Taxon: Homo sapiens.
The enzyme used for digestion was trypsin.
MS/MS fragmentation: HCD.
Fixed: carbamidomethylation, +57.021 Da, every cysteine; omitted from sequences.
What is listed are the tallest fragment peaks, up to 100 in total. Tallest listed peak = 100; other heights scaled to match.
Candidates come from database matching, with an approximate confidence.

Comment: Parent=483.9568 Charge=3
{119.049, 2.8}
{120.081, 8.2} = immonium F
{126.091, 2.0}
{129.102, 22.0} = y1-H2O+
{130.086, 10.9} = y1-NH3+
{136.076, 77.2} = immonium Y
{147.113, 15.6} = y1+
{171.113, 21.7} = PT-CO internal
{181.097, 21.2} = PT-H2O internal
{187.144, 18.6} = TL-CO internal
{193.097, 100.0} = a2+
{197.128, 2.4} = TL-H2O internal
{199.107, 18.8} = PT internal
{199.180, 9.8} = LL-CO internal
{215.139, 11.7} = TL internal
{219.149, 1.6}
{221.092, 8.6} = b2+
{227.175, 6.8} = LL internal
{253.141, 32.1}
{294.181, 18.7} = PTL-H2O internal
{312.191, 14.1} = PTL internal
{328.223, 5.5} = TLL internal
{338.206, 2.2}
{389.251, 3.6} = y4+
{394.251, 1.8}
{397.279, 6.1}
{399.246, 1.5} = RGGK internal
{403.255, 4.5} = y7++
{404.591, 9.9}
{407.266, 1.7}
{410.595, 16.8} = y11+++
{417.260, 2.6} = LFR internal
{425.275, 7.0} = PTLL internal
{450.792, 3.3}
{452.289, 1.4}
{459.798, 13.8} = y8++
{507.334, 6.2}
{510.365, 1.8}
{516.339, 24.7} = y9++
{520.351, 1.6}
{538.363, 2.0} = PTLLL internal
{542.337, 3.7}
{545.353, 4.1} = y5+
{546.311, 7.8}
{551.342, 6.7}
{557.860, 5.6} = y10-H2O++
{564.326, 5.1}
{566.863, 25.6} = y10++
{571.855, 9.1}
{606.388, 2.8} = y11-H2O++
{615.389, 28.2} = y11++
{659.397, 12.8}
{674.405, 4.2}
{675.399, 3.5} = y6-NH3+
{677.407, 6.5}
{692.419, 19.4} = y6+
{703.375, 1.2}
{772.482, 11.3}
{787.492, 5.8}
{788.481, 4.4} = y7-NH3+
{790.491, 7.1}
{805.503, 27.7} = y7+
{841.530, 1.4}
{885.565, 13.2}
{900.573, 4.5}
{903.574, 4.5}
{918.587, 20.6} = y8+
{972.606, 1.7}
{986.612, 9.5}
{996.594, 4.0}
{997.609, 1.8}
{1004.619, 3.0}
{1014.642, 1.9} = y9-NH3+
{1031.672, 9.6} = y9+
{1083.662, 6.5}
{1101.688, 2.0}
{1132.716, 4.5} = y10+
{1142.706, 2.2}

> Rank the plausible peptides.
GYPTLLLFRGGKK, 99%